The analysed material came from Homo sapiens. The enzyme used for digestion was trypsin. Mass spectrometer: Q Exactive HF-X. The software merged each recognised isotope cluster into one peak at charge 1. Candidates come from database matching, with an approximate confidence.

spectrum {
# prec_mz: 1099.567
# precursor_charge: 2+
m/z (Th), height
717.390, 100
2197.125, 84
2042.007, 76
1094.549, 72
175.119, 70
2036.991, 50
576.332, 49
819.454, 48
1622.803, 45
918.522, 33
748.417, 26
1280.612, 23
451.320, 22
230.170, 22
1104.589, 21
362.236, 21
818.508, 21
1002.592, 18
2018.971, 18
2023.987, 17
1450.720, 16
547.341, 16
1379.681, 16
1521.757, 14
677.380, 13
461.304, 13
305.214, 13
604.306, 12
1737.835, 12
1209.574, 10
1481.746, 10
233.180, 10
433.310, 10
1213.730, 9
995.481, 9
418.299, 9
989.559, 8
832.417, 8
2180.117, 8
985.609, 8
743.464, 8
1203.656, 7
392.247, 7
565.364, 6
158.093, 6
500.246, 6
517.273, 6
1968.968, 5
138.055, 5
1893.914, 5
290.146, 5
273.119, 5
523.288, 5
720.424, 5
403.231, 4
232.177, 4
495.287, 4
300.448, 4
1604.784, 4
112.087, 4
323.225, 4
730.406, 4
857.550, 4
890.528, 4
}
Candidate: [+304.2071]-GVDTAAVADVYDISNIDR
Reliability: 0.99
Molecular formula: C88[13C]7H153N23[15N]2O34
Share of listed intensity explained: 62%
Bonds covered: 17 of 17
Protein match: Creatine kinase S-type, mitochondrial (CKMT2, P17540)
Organism: Homo sapiens
Specificity: one end was not made by the enzyme
Order not shown by the fragments: none
Identified fragments: 112.087: immonium R-NH3, 158.093: y1-NH3, 175.119: y1, 273.119: y2-NH3, 290.146: y2, 305.214: whole tag, 362.236: b1, 403.231: y3, 433.310: a2, 461.304: b2, 500.246: y4-NH3, 517.273: y4, 576.332: b3, 604.306: y5, 677.380: b4, 717.390: y6, 720.424: a5, 730.406: b5-H2O, 748.417: b5, 819.454: b6, 832.417: y7, 890.528: a7, 918.522: b7, 989.559: b8, 995.481: y8, 1094.549: y9, 1104.589: b9, 1203.656: b10, 1209.574: y10, 1280.612: y11, 1379.681: y12, 1450.720: y13, 1481.746: b12, 1521.757: y14, 1604.784: y15-H2O, 1622.803: y15, 1737.835: y16